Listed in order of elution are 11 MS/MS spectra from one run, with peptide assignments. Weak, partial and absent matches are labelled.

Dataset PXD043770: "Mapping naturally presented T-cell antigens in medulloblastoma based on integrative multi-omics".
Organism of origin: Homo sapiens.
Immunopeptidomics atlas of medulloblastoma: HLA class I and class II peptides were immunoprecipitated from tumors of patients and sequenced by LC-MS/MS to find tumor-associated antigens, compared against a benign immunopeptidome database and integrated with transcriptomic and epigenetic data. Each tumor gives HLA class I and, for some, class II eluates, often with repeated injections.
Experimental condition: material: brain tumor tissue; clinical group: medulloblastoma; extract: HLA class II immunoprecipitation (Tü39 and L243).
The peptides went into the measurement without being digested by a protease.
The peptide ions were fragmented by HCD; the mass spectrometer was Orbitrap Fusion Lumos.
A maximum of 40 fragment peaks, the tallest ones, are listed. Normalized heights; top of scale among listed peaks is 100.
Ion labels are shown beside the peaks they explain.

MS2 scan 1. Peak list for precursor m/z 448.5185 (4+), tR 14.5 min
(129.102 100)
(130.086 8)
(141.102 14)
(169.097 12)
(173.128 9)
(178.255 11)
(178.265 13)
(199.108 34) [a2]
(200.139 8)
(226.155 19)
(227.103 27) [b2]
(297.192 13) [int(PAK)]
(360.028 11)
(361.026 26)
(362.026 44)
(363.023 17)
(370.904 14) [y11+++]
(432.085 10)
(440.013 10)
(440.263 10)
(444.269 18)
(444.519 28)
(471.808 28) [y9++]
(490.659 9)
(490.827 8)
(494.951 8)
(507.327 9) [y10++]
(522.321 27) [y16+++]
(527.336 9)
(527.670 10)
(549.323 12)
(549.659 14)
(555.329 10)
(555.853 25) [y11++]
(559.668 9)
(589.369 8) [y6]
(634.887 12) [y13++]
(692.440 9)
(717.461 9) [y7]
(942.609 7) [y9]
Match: PEPAKSAPAPKKGSKKAV
Confidence: 90%
Chemical formula: C80H139N23O23; Cleavages seen: 7 of 17

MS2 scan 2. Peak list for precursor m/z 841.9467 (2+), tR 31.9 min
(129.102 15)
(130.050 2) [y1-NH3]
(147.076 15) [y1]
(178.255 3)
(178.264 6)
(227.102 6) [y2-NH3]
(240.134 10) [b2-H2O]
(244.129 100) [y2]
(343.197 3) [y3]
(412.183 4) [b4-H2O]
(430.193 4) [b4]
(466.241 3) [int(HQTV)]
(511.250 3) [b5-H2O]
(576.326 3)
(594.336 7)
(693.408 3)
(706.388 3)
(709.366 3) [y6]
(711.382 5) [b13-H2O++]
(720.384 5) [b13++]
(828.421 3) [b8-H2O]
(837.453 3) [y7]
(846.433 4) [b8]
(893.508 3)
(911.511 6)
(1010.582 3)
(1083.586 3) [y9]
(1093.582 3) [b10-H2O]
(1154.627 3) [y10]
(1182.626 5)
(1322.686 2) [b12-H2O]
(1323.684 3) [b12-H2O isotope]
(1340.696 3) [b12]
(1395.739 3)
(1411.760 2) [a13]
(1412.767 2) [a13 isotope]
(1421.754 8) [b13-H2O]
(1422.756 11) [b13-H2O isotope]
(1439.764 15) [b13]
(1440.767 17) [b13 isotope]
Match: EKGDVAFVKHQTVPQ
Confidence: 99%
Chemical formula: C75H119N21O23; Cleavages seen: 8 of 14

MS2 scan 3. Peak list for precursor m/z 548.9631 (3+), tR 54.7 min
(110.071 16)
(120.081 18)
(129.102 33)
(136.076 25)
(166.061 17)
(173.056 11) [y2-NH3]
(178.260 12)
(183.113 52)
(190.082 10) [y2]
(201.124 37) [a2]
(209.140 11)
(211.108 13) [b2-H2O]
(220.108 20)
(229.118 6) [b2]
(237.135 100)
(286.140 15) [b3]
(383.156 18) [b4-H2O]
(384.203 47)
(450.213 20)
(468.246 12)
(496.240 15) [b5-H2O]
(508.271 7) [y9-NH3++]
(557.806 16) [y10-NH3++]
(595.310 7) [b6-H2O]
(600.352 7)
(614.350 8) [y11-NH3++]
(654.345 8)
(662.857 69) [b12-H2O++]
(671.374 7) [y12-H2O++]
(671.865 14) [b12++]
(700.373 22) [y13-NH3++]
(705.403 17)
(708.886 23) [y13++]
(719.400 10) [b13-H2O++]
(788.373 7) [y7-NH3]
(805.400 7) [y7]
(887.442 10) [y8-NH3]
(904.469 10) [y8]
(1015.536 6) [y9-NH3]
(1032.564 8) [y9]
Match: EVGDIVKVTRMNING
Confidence: 99%
Chemical formula: C69H121N21O23S; Cleavages seen: 7 of 14

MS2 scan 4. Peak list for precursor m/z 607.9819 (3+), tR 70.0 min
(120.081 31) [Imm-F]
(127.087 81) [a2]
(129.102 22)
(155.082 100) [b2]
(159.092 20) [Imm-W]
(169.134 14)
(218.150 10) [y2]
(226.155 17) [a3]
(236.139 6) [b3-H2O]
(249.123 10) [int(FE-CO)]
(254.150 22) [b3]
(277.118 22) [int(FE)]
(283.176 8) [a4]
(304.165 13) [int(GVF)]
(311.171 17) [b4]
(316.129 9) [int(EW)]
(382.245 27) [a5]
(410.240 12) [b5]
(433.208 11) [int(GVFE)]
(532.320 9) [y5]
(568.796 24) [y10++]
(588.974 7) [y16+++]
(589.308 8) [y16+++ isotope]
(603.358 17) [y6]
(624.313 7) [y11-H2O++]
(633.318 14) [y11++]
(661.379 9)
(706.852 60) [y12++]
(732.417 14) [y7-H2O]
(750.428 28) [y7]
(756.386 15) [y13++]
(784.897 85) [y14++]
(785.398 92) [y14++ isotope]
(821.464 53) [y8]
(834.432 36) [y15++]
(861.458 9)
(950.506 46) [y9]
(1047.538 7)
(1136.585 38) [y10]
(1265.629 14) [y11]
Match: GPVGVFEWEAFARGTKA
Confidence: 99%
Chemical formula: C85H124N22O23; Cleavages seen: 13 of 16

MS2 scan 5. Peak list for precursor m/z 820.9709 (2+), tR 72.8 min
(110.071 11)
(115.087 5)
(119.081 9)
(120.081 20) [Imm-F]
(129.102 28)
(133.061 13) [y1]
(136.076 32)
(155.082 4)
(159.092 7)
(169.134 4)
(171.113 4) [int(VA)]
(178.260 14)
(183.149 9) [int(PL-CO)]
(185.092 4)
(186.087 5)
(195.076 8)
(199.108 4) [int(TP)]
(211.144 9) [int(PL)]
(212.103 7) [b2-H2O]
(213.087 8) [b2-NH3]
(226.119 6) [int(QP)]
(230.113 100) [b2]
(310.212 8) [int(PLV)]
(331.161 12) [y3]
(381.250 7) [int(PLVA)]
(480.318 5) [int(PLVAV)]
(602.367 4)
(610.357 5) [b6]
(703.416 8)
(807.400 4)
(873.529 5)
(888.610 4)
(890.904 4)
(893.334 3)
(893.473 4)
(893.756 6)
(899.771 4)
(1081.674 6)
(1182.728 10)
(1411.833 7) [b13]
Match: TQPLVAVKFLNVTPN
Confidence: 90%
Chemical formula: C76H125N19O21; Cleavages seen: 5 of 14

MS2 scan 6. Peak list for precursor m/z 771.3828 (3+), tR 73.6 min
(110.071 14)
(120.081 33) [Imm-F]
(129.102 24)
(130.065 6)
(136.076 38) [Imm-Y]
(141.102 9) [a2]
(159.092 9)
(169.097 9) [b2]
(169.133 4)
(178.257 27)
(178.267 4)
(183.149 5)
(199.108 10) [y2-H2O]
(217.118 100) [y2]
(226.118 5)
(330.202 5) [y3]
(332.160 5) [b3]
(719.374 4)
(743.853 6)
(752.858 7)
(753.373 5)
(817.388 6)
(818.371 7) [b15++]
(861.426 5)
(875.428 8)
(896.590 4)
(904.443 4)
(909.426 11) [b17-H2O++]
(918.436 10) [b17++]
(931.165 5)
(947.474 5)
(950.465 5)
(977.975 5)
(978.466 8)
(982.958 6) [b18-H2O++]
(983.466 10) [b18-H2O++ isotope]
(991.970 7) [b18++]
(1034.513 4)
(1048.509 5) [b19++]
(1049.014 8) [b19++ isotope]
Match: APYPTSQMVSSDRSQLSFLPT
Confidence: 90%
Chemical formula: C101H158N26O34S; Cleavages seen: 6 of 20

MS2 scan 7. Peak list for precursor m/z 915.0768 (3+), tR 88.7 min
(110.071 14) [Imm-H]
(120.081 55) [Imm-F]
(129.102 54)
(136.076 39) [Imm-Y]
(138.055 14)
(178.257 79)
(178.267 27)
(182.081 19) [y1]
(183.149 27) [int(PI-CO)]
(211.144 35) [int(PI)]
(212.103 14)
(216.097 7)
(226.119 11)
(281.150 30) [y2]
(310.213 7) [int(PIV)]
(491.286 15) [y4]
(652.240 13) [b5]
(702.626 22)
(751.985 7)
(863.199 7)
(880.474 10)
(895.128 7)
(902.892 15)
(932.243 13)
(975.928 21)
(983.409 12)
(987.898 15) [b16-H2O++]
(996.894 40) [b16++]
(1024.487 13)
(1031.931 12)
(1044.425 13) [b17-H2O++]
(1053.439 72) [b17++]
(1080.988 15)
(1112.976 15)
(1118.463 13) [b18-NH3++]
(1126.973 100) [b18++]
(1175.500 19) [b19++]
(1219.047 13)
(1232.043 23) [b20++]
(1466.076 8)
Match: [+42.0106]-MEPHDSSHMDSEFRYTLFPIVY
Confidence: 90%
Chemical formula: C124H175N29O38S2; Cleavages seen: 7 of 21

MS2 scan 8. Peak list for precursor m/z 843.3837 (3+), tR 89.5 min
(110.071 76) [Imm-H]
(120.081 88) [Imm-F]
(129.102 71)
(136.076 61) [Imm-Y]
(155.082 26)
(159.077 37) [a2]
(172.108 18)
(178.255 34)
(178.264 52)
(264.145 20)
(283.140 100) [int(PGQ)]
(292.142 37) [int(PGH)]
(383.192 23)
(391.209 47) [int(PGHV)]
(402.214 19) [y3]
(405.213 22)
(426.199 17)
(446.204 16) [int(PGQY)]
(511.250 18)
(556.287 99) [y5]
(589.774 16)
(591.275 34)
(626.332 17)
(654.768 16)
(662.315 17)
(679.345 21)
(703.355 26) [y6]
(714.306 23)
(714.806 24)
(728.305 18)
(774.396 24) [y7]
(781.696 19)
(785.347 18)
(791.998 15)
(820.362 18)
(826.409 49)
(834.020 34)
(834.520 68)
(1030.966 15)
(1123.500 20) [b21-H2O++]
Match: DAPGQYGAYFHDDGFLAFPGHVF
Confidence: 60%

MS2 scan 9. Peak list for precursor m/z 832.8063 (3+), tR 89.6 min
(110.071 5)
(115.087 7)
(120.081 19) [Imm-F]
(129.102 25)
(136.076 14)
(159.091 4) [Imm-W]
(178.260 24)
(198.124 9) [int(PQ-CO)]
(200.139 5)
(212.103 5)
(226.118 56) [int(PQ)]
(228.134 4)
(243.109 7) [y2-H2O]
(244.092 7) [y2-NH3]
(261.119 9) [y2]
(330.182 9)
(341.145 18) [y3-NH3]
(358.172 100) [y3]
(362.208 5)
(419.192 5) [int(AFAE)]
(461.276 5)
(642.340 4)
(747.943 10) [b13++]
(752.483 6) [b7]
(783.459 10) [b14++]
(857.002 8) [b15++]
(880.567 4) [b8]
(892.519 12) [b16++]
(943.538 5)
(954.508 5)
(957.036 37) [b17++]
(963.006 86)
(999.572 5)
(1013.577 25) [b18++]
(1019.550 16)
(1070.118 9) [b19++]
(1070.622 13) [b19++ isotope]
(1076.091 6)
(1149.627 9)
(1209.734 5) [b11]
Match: [+42.0106]-AGRKLALKTIDWVAFAEIIPQN
Confidence: 90%
Other candidates: AGRK[+42.0106]LALKTIDWVAFAEIIPQN, 10%
The fragments leave the site open.
Chemical formula: C116H186N30O31; Cleavages seen: 11 of 21

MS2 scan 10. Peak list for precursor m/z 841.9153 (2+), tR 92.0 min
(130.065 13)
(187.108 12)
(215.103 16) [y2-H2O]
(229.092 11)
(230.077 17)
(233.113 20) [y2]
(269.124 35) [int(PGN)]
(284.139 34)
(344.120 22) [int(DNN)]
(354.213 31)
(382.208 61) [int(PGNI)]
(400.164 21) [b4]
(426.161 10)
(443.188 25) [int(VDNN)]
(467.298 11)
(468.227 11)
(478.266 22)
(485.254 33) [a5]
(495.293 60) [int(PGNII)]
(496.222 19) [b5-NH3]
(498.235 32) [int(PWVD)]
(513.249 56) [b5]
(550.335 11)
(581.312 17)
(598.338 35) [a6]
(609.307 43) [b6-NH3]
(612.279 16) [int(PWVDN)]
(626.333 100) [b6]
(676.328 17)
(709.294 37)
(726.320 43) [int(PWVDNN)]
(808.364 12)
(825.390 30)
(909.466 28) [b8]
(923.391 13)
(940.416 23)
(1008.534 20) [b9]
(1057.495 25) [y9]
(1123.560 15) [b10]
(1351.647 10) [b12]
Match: MPGNIIPWVDNNVDV
Confidence: 99%
Chemical formula: C75H115N19O23S; Cleavages seen: 8 of 14

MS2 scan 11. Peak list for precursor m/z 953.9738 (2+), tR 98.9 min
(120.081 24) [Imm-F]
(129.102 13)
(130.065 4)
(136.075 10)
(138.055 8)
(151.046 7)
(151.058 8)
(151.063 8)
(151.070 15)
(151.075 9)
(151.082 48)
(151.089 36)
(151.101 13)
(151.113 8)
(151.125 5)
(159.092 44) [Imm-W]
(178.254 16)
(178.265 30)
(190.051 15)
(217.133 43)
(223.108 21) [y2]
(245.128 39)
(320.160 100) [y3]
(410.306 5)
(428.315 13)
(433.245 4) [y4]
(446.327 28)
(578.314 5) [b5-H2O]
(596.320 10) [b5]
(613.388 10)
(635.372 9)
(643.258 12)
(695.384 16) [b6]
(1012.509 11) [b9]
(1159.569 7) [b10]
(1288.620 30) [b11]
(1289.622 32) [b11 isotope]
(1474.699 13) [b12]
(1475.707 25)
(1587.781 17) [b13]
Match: TPFHLVSTEFEWLPFG
Confidence: 99%
Chemical formula: C94H127N19O24; Cleavages seen: 8 of 15